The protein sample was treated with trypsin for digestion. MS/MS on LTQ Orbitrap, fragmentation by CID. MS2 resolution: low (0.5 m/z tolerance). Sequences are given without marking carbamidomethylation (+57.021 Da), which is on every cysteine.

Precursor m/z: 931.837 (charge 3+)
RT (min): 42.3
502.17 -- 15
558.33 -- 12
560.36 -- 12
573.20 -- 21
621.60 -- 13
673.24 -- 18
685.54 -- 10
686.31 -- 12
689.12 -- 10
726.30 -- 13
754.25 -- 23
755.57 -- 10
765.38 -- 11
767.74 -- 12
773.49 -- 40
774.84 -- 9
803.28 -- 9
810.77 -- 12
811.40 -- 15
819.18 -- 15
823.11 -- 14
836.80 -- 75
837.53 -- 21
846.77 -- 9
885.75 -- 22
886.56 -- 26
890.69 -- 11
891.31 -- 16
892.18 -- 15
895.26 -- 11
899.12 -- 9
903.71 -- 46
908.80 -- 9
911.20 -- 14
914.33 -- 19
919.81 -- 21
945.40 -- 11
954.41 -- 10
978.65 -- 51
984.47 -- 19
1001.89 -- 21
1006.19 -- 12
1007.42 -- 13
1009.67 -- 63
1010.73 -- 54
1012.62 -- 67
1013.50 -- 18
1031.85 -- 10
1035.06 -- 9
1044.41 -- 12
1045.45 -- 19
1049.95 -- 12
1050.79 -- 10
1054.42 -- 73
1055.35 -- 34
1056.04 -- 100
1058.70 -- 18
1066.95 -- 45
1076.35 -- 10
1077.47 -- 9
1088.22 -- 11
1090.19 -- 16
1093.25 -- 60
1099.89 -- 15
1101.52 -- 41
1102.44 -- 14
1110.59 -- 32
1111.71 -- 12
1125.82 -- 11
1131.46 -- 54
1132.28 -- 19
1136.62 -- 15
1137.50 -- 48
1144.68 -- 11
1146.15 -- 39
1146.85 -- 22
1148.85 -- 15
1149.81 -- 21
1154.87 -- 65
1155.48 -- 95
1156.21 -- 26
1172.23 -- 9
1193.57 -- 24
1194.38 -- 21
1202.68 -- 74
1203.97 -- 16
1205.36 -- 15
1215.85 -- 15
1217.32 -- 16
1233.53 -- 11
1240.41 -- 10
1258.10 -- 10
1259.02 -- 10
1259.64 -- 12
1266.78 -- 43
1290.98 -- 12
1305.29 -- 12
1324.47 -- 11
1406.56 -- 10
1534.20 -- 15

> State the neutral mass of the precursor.
The m/z less the proton mass (1.00728), all multiplied by 3, is 2792.489 Da.

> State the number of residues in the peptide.
26 residues long.

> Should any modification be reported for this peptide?
Nope.

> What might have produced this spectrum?
IVGGQLMSKYDITQSANTLSLAIQNK - near certain, 99%

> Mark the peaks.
{"y(4)+": 502.17, "y(5)+": 573.20, "y(6)+": 686.31, "y(7)+": 773.49, "b(15)++": 811.40, "y(8)+": 886.56, "b(18)++": 954.41, "b(20)++": 1054.42, "y(10)+": 1101.52, "y(10)+ iso1": 1102.44, "b(22)++": 1146.85, "y(12)+": 1259.64, "b(25)++": 1324.47}

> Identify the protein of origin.
NADPH-dependent 2,4-dienoyl-CoA reductase/sulfur reductase-like enzyme (C8U37_10186, A0A2T5IR02), residues 386 to 411.